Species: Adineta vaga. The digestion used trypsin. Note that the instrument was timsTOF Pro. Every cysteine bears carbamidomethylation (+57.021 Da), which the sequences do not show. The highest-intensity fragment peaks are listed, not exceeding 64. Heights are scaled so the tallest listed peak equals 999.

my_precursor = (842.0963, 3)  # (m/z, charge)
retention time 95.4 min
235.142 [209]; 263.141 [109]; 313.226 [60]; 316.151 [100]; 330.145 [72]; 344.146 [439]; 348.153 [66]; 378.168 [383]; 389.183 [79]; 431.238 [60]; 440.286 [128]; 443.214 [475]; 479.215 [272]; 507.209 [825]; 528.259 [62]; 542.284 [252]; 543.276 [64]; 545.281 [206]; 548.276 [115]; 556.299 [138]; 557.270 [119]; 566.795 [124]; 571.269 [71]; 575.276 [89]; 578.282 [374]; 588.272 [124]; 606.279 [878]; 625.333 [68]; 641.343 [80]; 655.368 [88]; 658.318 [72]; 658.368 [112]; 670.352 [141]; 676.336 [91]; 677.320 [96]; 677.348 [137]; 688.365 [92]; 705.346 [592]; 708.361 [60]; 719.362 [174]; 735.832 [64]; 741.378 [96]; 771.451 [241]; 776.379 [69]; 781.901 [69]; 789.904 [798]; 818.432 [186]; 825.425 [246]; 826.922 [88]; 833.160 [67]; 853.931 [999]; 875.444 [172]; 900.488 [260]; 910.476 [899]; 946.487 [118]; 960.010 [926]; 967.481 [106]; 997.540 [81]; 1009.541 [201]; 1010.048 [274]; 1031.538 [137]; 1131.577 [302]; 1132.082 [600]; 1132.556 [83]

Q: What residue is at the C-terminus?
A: Lysine, written K.

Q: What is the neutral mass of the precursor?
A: 2523.267 Da, found by subtracting 1.00728 from the m/z and multiplying the difference by 3.

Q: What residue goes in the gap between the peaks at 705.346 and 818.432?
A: A gap of 113.086 fits leucine or isoleucine (L/I), residue mass 113.084.

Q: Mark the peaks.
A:
853.93 → y15(2+)
960.01 → y17(2+)
910.48 → y16(2+)
606.28 → b5
507.21 → b4
789.90 → y13(2+)
1132.08 → y20(2+) iso1
705.35 → b6
443.21 → int. VDEV
344.15 → int. VDE
378.17 → b3
578.28 → a5
1131.58 → y20(2+)
1010.05 → y18(2+) iso1
479.22 → a4
900.49 → y7
825.43 → y14(2+)
771.45 → y6
235.14 → a2
545.28 → y4
1009.54 → y18(2+)
818.43 → b7
875.44 → b8
677.35 → a6
1031.54 → y8
566.80 → y9(2+)
588.27 → b5-H2O
946.49 → b9
548.28 → int. PYSVT
658.37 → y5
263.14 → b2
741.38 → y12(2+)
641.34 → y5-NH3
389.18 → int. GAPY
330.15 → int. PYS-H2O
348.15 → int. PYS
528.26 → y4-NH3
431.24 → y3

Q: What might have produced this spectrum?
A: YVDEVVIGAPYSVTMELINHFK
Assignment confidence: very high
Lower-ranked matches: none close

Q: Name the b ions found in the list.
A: b2, b3, b4, b5, b6, b7, b8 and b9.

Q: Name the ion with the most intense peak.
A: The peak at m/z 853.931 is the ion y15(2+), which here means the last 15 residues (GAPYSVTMELINHFK), charge 2+.